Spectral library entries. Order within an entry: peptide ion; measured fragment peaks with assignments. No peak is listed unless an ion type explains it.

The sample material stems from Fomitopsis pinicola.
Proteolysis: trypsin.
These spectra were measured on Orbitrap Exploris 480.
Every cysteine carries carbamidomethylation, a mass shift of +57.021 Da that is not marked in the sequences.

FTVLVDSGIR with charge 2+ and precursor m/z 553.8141
moz:120.08 intensity:100 annotation:imm(F)
moz:175.12 intensity:49 annotation:y1
moz:221.13 intensity:44 annotation:a2
moz:231.11 intensity:61 annotation:b2-H2O
moz:249.12 intensity:24 annotation:b2
moz:330.18 intensity:32 annotation:b3-H2O
moz:432.25 intensity:39 annotation:y4
moz:547.29 intensity:28 annotation:y5
moz:646.35 intensity:69 annotation:y6
moz:759.44 intensity:96 annotation:y7
moz:858.50 intensity:70 annotation:y8
Confidence: 99%